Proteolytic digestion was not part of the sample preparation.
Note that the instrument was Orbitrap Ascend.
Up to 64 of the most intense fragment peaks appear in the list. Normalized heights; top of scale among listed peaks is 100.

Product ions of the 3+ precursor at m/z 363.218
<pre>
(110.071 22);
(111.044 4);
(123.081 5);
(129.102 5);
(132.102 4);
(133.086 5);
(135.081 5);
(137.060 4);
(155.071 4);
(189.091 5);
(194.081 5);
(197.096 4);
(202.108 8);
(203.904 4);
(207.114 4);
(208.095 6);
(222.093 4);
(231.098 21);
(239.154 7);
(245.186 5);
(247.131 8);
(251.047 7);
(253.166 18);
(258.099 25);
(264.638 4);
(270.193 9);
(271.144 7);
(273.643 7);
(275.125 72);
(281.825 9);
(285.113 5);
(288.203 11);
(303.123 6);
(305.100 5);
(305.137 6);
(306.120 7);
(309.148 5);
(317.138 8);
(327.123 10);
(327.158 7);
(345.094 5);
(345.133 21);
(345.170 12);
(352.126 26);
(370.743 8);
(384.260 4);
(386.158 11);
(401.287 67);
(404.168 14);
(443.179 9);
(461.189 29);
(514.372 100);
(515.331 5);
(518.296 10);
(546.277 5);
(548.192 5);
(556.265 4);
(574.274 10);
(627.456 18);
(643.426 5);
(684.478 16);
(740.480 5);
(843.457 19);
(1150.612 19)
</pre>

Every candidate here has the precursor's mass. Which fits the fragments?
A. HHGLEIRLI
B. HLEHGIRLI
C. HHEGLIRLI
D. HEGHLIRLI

It is C, HHEGLIRLI. How many b and y ions does each candidate match? 8 for A, 6 for B, 12 for C and 9 for D.

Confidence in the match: 99%
Fragment annotation:
| m/z | ion |
|---|---|
| 110.071 | imm. H |
| 132.102 | y1 |
| 222.093 | b4-H2O++ |
| 231.098 | b4++ |
| 245.186 | y2 |
| 247.131 | a2 |
| 270.193 | IR internal |
| 275.125 | b2 |
| 384.260 | y3-NH3 |
| 386.158 | b3-H2O |
| 401.287 | y3 |
| 404.168 | b3 |
| 443.179 | b4-H2O |
| 461.189 | b4 |
| 514.372 | y4 |
| 546.277 | a5 |
| 556.265 | b5-H2O |
| 574.274 | b5 |
| 627.456 | y5 |
| 684.478 | y6 |
| 843.457 | b7 |